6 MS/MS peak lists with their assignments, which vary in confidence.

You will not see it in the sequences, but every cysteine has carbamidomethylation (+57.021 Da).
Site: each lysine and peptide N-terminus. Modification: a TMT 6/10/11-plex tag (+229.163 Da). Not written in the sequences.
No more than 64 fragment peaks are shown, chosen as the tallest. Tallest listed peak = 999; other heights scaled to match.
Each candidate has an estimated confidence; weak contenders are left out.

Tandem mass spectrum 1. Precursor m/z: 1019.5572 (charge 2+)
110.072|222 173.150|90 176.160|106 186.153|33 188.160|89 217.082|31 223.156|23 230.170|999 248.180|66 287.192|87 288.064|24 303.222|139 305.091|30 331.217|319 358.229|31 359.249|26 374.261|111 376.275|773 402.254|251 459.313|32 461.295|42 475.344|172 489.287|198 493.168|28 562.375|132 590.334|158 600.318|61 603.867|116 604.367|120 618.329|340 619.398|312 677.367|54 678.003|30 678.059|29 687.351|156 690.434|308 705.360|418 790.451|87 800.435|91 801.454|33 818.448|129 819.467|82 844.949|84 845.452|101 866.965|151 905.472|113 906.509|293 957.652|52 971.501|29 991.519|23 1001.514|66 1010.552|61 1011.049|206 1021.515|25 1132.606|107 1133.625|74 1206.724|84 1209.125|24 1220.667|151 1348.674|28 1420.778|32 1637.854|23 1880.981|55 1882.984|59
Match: TASESISNLSEAGSVK, 0.99
Molecular formula: C80[13C]8H150N20[15N]2O32
Calculated monoisotopic mass: 2037.0996 Da
Intensity explained: 78%
Protein: CAP-Gly domain-containing linker protein 1 (Clip1, Q922J3)
Position in protein: 190-205
Protein's organism: Mus musculus
Peak labels:
217.082,internal SE
230.170,cleaved tag
303.222,a1
331.217,b1
359.249,y1-NH3
374.261,a2
376.275,y1
402.254,b2
461.295,a3
475.344,y2
489.287,b3
562.375,y3
590.334,a4
600.318,b4-H2O
618.329,b4
619.398,y4
677.367,a5
687.351,b5-H2O
690.434,y5
705.360,b5
790.451,a6
800.435,b6-H2O
818.448,b6
845.452,y15-H2O++
905.472,b7
906.509,y7
1001.514,b8-H2O
1010.552,prec-H2O++
1011.049,prec-NH3++
1132.606,b9
1133.625,y9
1220.667,y10
1348.674,b11
1420.778,y12

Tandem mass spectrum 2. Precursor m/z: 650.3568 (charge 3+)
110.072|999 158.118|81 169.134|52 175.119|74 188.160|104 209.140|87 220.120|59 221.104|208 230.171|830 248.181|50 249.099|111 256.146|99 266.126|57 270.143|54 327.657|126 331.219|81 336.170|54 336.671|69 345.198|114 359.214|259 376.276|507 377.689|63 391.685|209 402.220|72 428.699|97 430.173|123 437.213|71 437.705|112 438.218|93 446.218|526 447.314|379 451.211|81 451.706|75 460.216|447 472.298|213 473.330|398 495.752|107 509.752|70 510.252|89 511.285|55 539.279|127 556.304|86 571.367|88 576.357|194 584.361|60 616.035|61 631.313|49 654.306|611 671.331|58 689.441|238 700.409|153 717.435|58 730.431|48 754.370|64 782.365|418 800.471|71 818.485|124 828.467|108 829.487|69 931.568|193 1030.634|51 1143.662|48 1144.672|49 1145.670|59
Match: DGHDQHVLELEAK, 0.99
Molecular formula: C79[13C]8H139N21[15N]2O27
Calculated monoisotopic mass: 1948.0420 Da
Intensity explained: 60%
Protein: CAP-Gly domain-containing linker protein 1 (Clip1, Q922J3)
Position in protein: 396-408
Protein's organism: Mus musculus
Peak labels:
110.072,Imm-H
230.171,cleaved tag
266.126,internal QH
270.143,b3++
327.657,b4++
345.198,b1
376.276,y1
391.685,b5++
402.220,b2
447.314,y2
451.211,b6-H2O++
451.706,b6-NH3++
460.216,b6++
509.752,b7++
510.252,b7++ M+1
511.285,a3
539.279,b3
576.357,y3
654.306,b4
689.441,y4
754.370,a5
782.365,b5
800.471,y5-H2O
818.485,y5
931.568,y6
1030.634,y7
Likely co-fragmented peptide: EIVEQPK [z=2] - b2 472.298, y2 473.330, b3 571.367, b4 700.409, y4 730.431, b5 828.467

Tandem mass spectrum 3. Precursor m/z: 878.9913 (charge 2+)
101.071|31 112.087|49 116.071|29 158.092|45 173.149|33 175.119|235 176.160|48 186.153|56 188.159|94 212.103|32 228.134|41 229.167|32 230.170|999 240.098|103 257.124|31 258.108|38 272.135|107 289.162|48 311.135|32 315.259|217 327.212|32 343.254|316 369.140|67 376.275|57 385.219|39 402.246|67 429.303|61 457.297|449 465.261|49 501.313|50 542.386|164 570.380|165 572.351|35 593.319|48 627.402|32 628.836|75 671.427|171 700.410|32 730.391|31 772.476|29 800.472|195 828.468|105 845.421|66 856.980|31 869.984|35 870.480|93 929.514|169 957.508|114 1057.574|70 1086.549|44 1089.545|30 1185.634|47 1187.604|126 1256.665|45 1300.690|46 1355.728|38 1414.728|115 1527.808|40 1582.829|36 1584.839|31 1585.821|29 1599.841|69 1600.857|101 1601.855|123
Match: LNITEEQQAVLNR, 0.99
Molecular formula: C72[13C]4H130N21[15N]O25
Calculated monoisotopic mass: 1755.9682 Da
Intensity explained: 79%
Protein: Echinoderm microtubule-associated protein-like 1 (Eml1, Q05BC3)
Position in protein: 66-78
Protein's organism: Mus musculus
Peak labels:
101.071,Imm-Q
112.087,Imm-R-NH3
158.092,y1-NH3
175.119,y1
228.134,internal NI
230.170,cleaved tag
240.098,internal EQ-H2O
257.124,internal QQ
258.108,internal EQ
272.135,y2-NH3
289.162,y2
315.259,a1
343.254,b1
385.219,y3-NH3
402.246,y3
429.303,a2
457.297,b2
501.313,y4
542.386,a3
570.380,b3
572.351,y5
671.427,b4
700.410,y6
772.476,a5
800.472,b5
828.468,y7
869.984,prec-H2O++
870.480,prec-NH3++
929.514,b6
957.508,y8
1057.574,b7
1086.549,y9
1185.634,b8
1187.604,y10
1256.665,b9
1300.690,y11
1355.728,b10
1414.728,y12

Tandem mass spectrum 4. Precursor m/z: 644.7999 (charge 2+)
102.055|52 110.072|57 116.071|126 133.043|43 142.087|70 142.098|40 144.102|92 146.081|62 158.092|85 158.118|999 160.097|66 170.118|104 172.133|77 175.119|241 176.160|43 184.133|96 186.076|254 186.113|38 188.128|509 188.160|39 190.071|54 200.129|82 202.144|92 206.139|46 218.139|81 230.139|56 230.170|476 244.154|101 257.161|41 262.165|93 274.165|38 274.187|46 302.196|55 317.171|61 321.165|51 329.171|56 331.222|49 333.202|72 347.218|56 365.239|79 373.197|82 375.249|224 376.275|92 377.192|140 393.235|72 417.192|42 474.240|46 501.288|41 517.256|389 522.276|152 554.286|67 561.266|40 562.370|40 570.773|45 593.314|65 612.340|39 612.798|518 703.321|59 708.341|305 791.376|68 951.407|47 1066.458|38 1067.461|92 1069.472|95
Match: YEADM[Oxidation]CVR, 0.90
Molecular formula: C50[13C]4H86N13[15N]O18S2
Calculated monoisotopic mass: 1287.5790 Da
Intensity explained: 37%
Protein: 1-acyl-sn-glycerol-3-phosphate acyltransferase gamma (Agpat3, Q9D517)
Position in protein: 249-256
Protein's organism: Mus musculus
Peak labels:
102.055,Imm-E
133.043,Imm-C(cam)
158.092,y1-NH3
175.119,y1
230.170,cleaved tag
257.161,y2-NH3
274.187,y2
365.239,a1
393.235,b1
417.192,y3-NH3
517.256,y4-CH4SO
522.276,b2
593.314,b3
612.798,prec-CH4SO++
703.321,y6-CH4SO
708.341,b4
791.376,b5-CH4SO
951.407,b6-CH4SO

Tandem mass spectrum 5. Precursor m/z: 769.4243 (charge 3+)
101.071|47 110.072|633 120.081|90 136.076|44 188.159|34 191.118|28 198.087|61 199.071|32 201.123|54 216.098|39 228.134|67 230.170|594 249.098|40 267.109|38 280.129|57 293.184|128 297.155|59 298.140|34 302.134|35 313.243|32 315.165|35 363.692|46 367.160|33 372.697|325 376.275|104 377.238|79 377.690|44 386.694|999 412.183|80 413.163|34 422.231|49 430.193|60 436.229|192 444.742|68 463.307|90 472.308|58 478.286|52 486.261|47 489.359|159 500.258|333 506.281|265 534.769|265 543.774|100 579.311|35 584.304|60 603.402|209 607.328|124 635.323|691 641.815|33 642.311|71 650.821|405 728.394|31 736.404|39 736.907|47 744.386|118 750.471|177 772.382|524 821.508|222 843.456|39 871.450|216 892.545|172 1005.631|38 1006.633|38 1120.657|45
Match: unidentified

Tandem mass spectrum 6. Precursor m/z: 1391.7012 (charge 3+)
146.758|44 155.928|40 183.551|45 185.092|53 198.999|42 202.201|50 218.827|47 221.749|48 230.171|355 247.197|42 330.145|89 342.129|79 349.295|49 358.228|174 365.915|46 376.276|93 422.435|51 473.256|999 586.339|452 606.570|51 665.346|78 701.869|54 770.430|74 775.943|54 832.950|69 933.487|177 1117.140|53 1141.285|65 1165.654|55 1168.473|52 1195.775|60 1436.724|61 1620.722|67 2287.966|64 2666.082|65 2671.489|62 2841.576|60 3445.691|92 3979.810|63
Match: QDLPSYLFPEDPSYDANVIDDEAVKEVCEK, 0.90
Molecular formula: C177[13C]12H289N38[15N]3O62S
Calculated monoisotopic mass: 4172.0756 Da
Intensity explained: 62%
Protein: 5'-AMP-activated protein kinase catalytic subunit alpha-2 (Prkaa2, Q8BRK8)
Position in protein: 270-299
Protein's organism: Mus musculus
Peak labels:
185.092,internal PS
230.171,cleaved tag
342.129,internal PED
358.228,b1
376.276,y1
473.256,b2
586.339,b3
665.346,y3
770.430,b5
832.950,y10++
933.487,b6

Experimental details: The sample derives from Mus musculus. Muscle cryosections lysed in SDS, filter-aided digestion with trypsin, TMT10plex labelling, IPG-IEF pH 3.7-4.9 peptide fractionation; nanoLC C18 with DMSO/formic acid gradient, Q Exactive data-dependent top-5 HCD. Protease for the digest: trypsin. Instrument = Q Exactive; fragmentation = HCD.